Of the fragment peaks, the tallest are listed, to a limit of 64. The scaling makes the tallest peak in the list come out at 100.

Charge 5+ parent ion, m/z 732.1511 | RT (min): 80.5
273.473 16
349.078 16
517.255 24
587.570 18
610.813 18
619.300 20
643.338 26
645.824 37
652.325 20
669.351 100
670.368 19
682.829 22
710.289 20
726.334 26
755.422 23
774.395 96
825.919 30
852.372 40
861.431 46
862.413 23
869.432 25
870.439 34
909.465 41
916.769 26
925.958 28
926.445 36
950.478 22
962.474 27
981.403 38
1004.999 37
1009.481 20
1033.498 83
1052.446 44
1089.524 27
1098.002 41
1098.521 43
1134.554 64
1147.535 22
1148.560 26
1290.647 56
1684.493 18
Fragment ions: y11++ 669.351; y13+++ 517.255; y14++ 825.919; y15++ 861.431; y16++ 925.958; y18++ 1004.999; y19++ 1033.498; y20++ 1098.002; y21++ 1147.535; b5+ 710.289; b7+ 852.372; b8+ 981.403; b9+ 1052.446; y20-NH3++ 1089.524
Matches:
- WQHEEAAEAPTLVEGSAEATPDHRNEELLAEAR (0.90)
Mods: none
Calculated monoisotopic mass: 3655.7139 Da
Cleavages seen: 13 of 32
Source protein: Dystrophin-related protein 2 (Drp2, Q05AA6)
Residues: 808-840
Taxon: Mus musculus
Residues the ladder does not order: W1-E5, P10-L12, S16-A17, P21-D22, H23-R33

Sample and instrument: Taxon: Mus musculus. Cleavage enzyme: trypsin. Mass spectrometer: Orbitrap Exploris 480. Fragmentation method: HCD.